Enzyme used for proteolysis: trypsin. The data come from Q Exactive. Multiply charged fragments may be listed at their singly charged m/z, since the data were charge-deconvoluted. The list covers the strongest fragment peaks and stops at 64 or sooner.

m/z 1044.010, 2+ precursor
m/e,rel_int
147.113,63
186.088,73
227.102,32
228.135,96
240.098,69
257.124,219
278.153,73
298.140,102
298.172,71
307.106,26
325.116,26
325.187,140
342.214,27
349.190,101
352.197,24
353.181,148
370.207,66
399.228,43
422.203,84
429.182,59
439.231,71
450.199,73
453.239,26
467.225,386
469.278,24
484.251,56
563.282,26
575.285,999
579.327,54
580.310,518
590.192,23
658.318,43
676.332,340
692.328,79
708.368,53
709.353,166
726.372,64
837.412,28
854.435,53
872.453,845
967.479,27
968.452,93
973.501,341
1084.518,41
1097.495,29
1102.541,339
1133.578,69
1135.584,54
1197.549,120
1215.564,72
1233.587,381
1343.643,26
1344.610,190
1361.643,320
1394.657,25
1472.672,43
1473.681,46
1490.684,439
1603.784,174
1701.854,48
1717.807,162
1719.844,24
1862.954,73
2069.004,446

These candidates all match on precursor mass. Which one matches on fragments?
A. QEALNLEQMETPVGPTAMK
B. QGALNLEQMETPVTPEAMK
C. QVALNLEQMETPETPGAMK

Answer B: QGALNLEQMETPVTPEAMK. Matched ions (b and y): 3 for A, 20 for B and 4 for C.

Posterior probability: 0.99
Ions assigned: 575.285 -> y5 | 872.453 -> y8 | 580.310 -> b6-NH3 | 1490.684 -> y13 | 467.225 -> b5-NH3 | 1233.587 -> y11 | 973.501 -> y9 | 676.332 -> y6 | 1102.541 -> y10 | 1361.643 -> y12 | 257.124 -> b3 | 1344.610 -> y12-NH3 | 1603.784 -> y14 | 709.353 -> b7-NH3 | 1717.807 -> y15 | 353.181 -> b4-NH3 | 1197.549 -> b11-H2O | 298.140 -> int PEA | 349.190 -> y3 | 228.135 -> int LN | 968.452 -> b9-NH3 | 186.088 -> b2 | 278.153 -> y2 | 1215.564 -> b11 | 240.098 -> b3-NH3 | 370.207 -> b4 | 726.372 -> b7 | 147.113 -> y1 | 429.182 -> int PEAM | 484.251 -> b5 | 579.327 -> b6-H2O | 854.435 -> b8 | 708.368 -> b7-H2O | 1473.681 -> y13-H2O iso1 | 658.318 -> y6-H2O | 1472.672 -> y13-H2O | 227.102 -> int PE | 1097.495 -> b10-NH3 | 837.412 -> b8-NH3 | 342.214 -> a4 | 1343.643 -> y12-H2O | 1394.657 -> b13-NH3 | 352.197 -> b4-H2O